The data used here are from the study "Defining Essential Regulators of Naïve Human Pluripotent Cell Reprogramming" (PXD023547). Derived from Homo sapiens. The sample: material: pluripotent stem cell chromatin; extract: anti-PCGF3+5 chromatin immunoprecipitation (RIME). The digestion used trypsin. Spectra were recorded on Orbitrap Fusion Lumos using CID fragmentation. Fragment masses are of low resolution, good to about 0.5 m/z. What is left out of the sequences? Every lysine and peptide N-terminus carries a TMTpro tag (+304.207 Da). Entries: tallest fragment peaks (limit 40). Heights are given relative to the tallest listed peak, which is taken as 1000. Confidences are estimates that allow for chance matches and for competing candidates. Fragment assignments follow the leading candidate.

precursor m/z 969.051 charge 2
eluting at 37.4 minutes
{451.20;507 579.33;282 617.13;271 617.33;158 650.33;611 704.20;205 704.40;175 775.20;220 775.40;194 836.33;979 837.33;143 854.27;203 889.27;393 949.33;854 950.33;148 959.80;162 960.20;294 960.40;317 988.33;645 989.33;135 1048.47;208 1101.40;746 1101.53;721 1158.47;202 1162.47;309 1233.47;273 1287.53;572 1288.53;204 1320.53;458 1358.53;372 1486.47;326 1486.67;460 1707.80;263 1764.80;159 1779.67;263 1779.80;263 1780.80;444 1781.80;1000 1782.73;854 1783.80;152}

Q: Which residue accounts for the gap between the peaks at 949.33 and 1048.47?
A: The spacing of 99.14 matches valine (V), whose residue mass is 99.07.

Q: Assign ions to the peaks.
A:
451.20 → y1 +K
579.33 → y2 +Q
650.33 → y3 +A
836.33 → y5 +GE
949.33 → y6 +L
1048.47 → y7 +V
1162.47 → y8 +N
1233.47 → y9 +A
1320.53 → y10 +S
617.13 → b3 +PSQ
704.20 → b4 +S
775.20 → b5 +A
889.27 → b6 +N
988.33 → b7 +V
1101.40 → b8 +L
1158.47 → b9 +G
1287.53 → b10 +E
1358.53 → b11 +A
1486.67 → b12 +Q
959.80 → precursor-H2O++
837.33 → y5 13C
950.33 → y6 13C
989.33 → b7 13C
1288.53 → b10 13C

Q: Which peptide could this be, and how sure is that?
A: {"PSQSANVLGEAQK": "99%"}

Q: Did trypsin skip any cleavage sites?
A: Zero.

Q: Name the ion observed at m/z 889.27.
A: m/z 889.27 is assigned as b6, that is, the first 6 residues (PSQSAN), charge 1+.

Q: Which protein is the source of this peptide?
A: Immunoglobulin G-binding protein A (spa, P38507, Staphylococcus aureus), residues 72 to 84.